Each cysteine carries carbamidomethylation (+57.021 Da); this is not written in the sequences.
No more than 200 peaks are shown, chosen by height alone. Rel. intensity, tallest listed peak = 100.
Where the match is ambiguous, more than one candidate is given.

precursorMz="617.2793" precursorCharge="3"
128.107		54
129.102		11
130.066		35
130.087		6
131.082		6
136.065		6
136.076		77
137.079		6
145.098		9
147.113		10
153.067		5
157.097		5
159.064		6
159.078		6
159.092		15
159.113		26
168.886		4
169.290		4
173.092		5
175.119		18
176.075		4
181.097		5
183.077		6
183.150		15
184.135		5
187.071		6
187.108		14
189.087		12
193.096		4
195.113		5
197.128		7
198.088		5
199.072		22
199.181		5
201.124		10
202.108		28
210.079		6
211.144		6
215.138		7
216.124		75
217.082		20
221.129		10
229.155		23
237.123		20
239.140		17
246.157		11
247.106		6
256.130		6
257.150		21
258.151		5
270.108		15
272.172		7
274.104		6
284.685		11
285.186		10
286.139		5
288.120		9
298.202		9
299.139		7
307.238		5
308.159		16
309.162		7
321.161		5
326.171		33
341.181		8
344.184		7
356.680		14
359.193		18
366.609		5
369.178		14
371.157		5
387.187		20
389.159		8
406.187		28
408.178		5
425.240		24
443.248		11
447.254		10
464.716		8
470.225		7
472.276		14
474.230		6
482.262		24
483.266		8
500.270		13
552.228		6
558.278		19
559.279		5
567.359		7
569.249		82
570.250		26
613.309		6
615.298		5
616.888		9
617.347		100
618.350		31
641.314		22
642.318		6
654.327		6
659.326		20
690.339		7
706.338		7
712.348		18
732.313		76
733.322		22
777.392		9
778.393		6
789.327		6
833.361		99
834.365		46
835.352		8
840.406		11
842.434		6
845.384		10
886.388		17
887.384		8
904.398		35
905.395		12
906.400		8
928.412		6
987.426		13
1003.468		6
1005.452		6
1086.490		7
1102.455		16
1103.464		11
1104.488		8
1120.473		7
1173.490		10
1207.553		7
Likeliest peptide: (+42.01)-ITSVDTADTATYYCAR (confidence 85%); else another sequence or form (confidence 15%)
Molecular formula: C78H120N20O30S
Calculated mass: 1848.8200 Da
Bonds covered: 14 of 15
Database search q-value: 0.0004
Neutral mass: 1848.816 Da
Stretches of unproven order: I1-T2
Fragment ions:
- a1, 128.107
- immonium Y, 136.076
- immonium Y isotope, 137.079
- internal TA-CO, 145.098
- internal AD-CO, 159.078
- internal SV-CO, 159.113
- internal TA, 173.092
- y1, 175.119
- internal AD, 187.071
- internal SV, 187.108
- internal TS, 189.087
- internal DT-H2O, 199.072
- internal DT, 217.082
- a2, 229.155
- b2-H2O, 239.140
- y2, 246.157
- b2, 257.150
- b2 isotope, 258.151
- internal DTA-H2O, 270.108
- internal DTA, 288.120
- b3-H2O, 326.171
- b3, 344.184
- internal VDTA, 387.187
- y3-NH3, 389.159
- y3, 406.187
- y6-H2O 2+, 408.178
- b4-H2O, 425.240
- b4, 443.248
- y4-NH3, 552.228
- b5, 558.278
- b5 isotope, 559.279
- y4, 569.249
- y4 isotope, 570.250
- b6-H2O, 641.314
- b6-H2O isotope, 642.318
- b6, 659.326
- b7-H2O, 712.348
- y5, 732.313
- y5 isotope, 733.322
- y6, 833.361
- y6 isotope, 834.365
- b8, 845.384
- y7-H2O, 886.388
- y7-H2O isotope, 887.384
- y7, 904.398
- y7 isotope, 905.395
- y7 2nd isotope, 906.400
- y8, 1005.452
- y9-H2O, 1102.455
- y9-H2O isotope, 1103.464
- y9, 1120.473
- y10-H2O, 1173.490

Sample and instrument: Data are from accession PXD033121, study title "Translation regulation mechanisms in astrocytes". The biological source of the sample is Mus musculus. Protease: trypsin. Acquisition details: instrument Q Exactive HF, fragmentation HCD.